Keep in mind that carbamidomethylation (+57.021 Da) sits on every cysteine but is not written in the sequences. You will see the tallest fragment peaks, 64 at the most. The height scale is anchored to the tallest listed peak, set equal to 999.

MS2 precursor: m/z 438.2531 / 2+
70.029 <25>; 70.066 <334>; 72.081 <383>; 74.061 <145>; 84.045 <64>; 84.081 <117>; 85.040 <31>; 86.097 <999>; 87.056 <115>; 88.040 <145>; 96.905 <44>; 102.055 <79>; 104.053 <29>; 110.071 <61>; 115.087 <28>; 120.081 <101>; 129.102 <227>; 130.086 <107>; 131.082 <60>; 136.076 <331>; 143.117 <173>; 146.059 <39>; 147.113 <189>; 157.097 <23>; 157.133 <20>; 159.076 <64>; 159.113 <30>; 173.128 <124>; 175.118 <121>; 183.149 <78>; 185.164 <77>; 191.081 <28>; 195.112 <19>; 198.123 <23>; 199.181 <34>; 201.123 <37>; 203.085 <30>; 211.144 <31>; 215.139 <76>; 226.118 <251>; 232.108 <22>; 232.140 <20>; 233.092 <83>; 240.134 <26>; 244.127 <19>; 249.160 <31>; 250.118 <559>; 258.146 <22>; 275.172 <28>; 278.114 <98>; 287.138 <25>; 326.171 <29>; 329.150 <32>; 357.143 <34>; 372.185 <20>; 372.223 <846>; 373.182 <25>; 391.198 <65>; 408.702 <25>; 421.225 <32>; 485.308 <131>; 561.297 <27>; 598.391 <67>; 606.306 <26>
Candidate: NYLIPQK (confidence 0.99)
Molecular formula: C41H66N10O11 | Error: +0.4 ppm | Bond coverage: 5 of 6
Peak assignments: immonium P = 70.07, immonium Q-NH3 = 84.05, immonium K-NH3 = 84.08, immonium L/I = 86.10, a1 = 87.06, y1-H2O = 129.10, y1-NH3 = 130.09, immonium Y = 136.08, y1 = 147.11, IP-CO internal = 183.15, PQ-CO internal = 198.12, IP internal = 211.14, PQ internal = 226.12, a2 = 250.12, y2-NH3 = 258.15, y2 = 275.17, b2 = 278.11, y3 = 372.22, b3 = 391.20, y4 = 485.31, y5 = 598.39

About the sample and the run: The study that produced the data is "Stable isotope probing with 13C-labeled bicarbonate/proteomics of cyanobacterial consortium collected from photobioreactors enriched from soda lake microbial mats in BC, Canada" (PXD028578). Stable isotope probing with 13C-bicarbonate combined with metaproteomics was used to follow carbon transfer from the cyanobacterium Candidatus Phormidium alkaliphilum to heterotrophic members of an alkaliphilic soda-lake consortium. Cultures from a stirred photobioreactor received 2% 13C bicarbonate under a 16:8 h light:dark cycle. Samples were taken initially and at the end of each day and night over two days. Sample details: organism: cyanobacterial consortium (Candidatus Phormidium alkaliphilum with heterotrophic bacteria); material: cell pellet; treatment: 13C-bicarbonate (2% 13C); setting: stirred photobioreactor, 16:8 h light:dark. Digestion enzyme: trypsin. Precursors were fragmented using HCD; instrument: Q Exactive.